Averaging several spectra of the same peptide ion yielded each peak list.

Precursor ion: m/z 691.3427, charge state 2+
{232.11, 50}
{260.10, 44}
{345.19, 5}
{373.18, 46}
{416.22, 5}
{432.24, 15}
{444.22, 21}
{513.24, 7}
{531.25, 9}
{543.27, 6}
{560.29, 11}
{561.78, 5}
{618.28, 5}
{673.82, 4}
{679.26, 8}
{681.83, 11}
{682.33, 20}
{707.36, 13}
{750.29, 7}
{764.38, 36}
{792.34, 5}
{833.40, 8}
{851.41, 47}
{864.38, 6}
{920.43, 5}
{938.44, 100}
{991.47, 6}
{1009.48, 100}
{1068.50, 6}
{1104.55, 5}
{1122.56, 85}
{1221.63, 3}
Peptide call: C(+57.02)VLASSGFQGDIK
Probability correct: 99%
Runners-up: none close
Chemical formula: C59H96N16O20S
Calculated mass: 1380.6708 Da
Explained intensity: 93%
Bonds covered: 9 of 12
Stretches of unproven order: G10-K13
Fragment annotation:
{232.11, 50} [a2]
{260.10, 44} [b2]
{345.19, 5} [a3]
{373.18, 46} [b3]
{416.22, 5} [a4]
{432.24, 15} [y4]
{444.22, 21} [b4]
{513.24, 7} [b5-H2O]
{531.25, 9} [b5]
{543.27, 6} [y5-NH3]
{560.29, 11} [y5]
{561.78, 5} [y11++]
{618.28, 5} [b6]
{673.82, 4} [unknown]
{679.26, 8} [unknown]
{681.83, 11} [unknown]
{682.33, 20} [precursor-H2O++]
{707.36, 13} [y6]
{750.29, 7} [unknown]
{764.38, 36} [y7]
{792.34, 5} [unknown]
{833.40, 8} [y8-H2O]
{851.41, 47} [y8]
{864.38, 6} [unknown]
{920.43, 5} [y9-H2O]
{938.44, 100} [y9]
{991.47, 6} [y10-H2O]
{1009.48, 100} [y10]
{1068.50, 6} [unknown]
{1104.55, 5} [y11-H2O]
{1122.56, 85} [y11]
{1221.63, 3} [y12]

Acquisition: Organism of origin: Zea mays. The data were collected using CID fragmentation.